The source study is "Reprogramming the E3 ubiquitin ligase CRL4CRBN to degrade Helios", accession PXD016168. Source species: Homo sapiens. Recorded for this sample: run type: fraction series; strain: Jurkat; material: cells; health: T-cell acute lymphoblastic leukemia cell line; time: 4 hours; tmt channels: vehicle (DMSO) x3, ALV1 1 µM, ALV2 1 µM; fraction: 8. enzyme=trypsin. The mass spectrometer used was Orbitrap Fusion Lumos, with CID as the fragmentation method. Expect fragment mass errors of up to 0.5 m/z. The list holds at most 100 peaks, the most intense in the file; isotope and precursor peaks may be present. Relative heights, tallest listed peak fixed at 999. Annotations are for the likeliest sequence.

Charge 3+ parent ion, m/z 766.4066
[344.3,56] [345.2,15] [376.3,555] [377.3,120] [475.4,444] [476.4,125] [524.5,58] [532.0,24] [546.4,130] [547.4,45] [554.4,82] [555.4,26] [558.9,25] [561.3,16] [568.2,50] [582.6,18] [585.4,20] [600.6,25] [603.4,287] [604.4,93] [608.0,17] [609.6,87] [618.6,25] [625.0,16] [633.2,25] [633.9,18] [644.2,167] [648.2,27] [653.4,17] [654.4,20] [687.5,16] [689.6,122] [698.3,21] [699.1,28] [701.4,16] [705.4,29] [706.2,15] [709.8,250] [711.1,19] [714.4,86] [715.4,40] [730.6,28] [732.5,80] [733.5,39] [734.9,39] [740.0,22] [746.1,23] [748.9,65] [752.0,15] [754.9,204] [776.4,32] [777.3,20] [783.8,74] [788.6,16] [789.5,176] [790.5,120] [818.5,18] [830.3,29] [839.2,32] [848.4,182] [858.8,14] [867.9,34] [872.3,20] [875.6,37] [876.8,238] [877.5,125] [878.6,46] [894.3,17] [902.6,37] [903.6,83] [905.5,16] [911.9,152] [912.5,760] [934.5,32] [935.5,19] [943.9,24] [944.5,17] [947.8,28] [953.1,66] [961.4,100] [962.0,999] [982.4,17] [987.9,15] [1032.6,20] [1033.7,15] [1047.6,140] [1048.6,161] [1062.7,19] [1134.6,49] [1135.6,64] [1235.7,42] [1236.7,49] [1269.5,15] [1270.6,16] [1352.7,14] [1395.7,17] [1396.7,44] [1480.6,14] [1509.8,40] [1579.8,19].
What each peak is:
344.3: b1
376.3: y1
377.3: y1 M+1
475.4: y2
476.4: y2 M+1
532.0: y8^2+
546.4: y3
547.4: y3 M+1
554.4: b3
555.4: b3 M+1
558.9: b8-H2O^2+
585.4: y4-H2O
603.4: y4
604.4: y4 M+1
609.6: b9-H2O^2+
618.6: b9^2+
689.6: b10-H2O^2+
698.3: b10^2+
714.4: b4
732.5: y5
733.5: y5 M+1
746.1: b11-H2O^2+
754.9: b11^2+
789.5: y6
848.4: b13^2+
876.8: b14^2+
902.6: y7
911.9: b15^2+
934.5: b6
935.5: b6 M+1
961.4: b16^2+
1047.6: b7
1134.6: b8
1235.7: b9
1395.7: b10
First choice: (tmt)-NPLC(cam)YGLSTC(cam)LGEGAVK(tmt) (confident)
PTMs: a TMT 6/10/11-plex tag on the N-terminus, carbamidomethylation on C4, carbamidomethylation on C10 and a TMT 6/10/11-plex tag on K17; Calculated mass: 2296.1961 Da; Precursor error: +0.8 ppm; Protein: Uncharacterized protein C15orf39 (C15orf39, Q6ZRI6); Protein positions: 136-152; Organism: Homo sapiens; Order not shown by the fragments: P2-L3, Y5-G6